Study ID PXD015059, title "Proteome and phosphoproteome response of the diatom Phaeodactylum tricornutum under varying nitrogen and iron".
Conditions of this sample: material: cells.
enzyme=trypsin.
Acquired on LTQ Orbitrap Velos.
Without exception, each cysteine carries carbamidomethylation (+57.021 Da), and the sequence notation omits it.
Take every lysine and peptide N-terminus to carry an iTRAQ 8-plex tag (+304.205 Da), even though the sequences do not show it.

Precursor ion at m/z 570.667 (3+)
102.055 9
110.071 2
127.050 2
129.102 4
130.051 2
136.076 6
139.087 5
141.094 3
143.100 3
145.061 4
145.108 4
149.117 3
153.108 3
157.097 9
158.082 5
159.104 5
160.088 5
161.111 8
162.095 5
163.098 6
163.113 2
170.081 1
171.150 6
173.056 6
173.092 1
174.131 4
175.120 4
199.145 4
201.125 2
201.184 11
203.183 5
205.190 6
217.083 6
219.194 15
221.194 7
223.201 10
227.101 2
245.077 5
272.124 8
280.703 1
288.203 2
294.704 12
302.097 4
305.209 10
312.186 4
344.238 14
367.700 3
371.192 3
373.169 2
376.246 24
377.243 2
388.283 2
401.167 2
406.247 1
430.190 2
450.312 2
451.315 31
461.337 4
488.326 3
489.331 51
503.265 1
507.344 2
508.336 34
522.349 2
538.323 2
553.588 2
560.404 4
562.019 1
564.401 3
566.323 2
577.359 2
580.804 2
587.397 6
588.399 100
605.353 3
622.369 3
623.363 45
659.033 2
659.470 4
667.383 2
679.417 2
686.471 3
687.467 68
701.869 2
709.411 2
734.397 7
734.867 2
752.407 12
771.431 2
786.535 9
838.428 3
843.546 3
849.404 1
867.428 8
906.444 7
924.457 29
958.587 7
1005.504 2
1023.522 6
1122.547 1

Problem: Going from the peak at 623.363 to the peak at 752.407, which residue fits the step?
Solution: Spacing 129.044 -> glutamate (E), residue mass 129.043.

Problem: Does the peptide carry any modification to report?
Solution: Yes, this peptide carries deamidation on N9.

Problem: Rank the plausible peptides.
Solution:
- AIVVVGDEN[Deamidated]GK (confident, 99%)

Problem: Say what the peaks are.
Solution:
| m/z | ion |
|---|---|
| 588.40 | b_3 |
| 687.47 | b_4 |
| 489.33 | b_2 |
| 623.36 | y_3 |
| 508.34 | y_2 |
| 451.32 | y_1 |
| 924.46 | y_6 |
| 376.25 | b_1 |
| 752.41 | y_4 |
| 305.21 | tag ion |
| 102.06 | Imm-E |
| 786.54 | b_5 |
| 157.10 | int VG |
| 272.12 | int VGD |
| 867.43 | y_5 |
| 734.40 | y_4-H2O |
| 958.59 | b_7 |
| 906.44 | y_6-H2O |
| 173.06 | int GD |
| 1023.52 | y_7 |
| 171.15 | int VV-CO |
| 217.08 | int DE-CO |
| 245.08 | int DE |
| 199.15 | int VV |
| 659.47 | a_4 |
| 302.10 | int GDE |
| 560.40 | a_3 |
| 129.10 | int VG-CO |
| 145.06 | int GD-CO |
| 461.34 | a_2 |
| 312.19 | y_3²⁺ |
| 371.19 | int VVGD |
| 605.35 | y_3-H2O |
| 367.70 | y_4-H2O²⁺ |
| 401.17 | int VGDE |
| 1005.50 | y_7-H2O |

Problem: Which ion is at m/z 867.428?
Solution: m/z 867.428: y_5, the last 5 residues (DENGK), charge 1+.

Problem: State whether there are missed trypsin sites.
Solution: No missed sites.

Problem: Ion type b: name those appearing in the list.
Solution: b1, b2, b3, b4, b5 and b7.

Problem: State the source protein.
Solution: Small ribosomal subunit protein uS5c (rps5, A0T0J5), residues 50 to 60.